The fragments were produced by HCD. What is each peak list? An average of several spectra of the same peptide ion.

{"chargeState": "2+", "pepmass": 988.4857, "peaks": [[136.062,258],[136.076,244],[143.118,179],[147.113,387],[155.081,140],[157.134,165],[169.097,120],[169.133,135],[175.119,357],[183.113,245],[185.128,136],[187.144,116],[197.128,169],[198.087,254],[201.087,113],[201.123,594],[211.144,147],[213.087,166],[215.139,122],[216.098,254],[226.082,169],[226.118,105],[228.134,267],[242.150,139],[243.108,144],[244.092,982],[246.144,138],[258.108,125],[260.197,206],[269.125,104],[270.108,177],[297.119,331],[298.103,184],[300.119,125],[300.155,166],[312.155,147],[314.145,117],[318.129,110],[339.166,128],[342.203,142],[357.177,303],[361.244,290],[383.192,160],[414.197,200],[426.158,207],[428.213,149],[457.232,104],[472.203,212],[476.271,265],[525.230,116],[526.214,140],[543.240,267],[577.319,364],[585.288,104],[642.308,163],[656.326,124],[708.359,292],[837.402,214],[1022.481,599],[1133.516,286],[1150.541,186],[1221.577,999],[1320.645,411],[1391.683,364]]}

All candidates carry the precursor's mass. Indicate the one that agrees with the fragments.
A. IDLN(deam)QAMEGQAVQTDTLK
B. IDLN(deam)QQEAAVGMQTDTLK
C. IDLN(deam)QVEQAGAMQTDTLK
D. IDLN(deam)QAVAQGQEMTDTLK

D - IDLN(deam)QAVAQGQEMTDTLK. How many b and y ions does each candidate match? 11 for A, 9 for B, 9 for C and 16 for D.

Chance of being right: 0.99
Fragment ions: y11 = 1221.577 | internal-N(deam)Q = 244.092 | y9 = 1022.481 | a2 = 201.123 | y12 = 1320.645 | y1 = 147.113 | y13 = 1391.683 | y5 = 577.319 | internal-LN(deam)Q = 357.177 | y6 = 708.359 | y3 = 361.244 | y10-17 = 1133.516 | y4 = 476.271 | internal-N(deam)Q-28 = 216.098 | y7 = 837.402 | internal-DLN(deam)Q = 472.203 | y2 = 260.197 | internal-N(deam)QAV = 414.197 | y10 = 1150.541 | internal-TL-18 = 197.128 | internal-LN(deam)QA = 428.213 | b3 = 342.203 | internal-AVA = 242.150 | internal-QE = 258.108 | internal-TDT-18 = 300.119 | b6 = 656.326 | internal-TL = 215.139 | internal-QGQ = 314.145 | internal-TL-28 = 187.144 | internal-TDT = 318.129 | b4 = 457.232 | b5 = 585.288